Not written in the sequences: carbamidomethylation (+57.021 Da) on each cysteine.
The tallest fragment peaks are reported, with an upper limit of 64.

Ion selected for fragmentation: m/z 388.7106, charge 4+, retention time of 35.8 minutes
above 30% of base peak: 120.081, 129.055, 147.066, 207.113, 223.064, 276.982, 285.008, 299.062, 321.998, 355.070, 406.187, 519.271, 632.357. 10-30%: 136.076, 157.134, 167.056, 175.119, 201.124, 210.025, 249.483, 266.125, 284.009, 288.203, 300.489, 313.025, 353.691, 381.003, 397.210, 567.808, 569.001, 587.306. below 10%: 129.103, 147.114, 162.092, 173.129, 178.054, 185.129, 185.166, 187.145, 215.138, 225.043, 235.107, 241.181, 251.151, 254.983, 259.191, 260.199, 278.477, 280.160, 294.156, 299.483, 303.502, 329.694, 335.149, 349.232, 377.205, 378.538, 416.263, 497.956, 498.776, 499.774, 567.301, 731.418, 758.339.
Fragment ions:
175.119: y1+ +R
335.149: y2+ +C
406.187: y3+ +A
519.271: y4+ +L
632.357: y5+ +I
731.418: y6+ +V
498.776: y9++ +GAH
567.301: y10++ +H
378.538: y10+++
235.107: b2+ +SF
207.113: a2+
266.125: internal HGA
120.081: imm(F)
Likeliest peptide: SFALHGAHVILACR
Est. probability: 99%
Modified residues: only the fixed ones
Elemental formula: C69H110N22O17S
Calculated mass: 1550.8140 Da
Protein match: WW domain-containing oxidoreductase (WWOX, Q9NZC7)
Residues: 143-156
Stretches of unproven order: S1-F2, A3-L4, G6-H8

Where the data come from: The sample material stems from Homo sapiens. Recorded for this sample: method: LC-MS/MS Q Exactive. Digestion: trypsin. Ion dissociation was performed by HCD.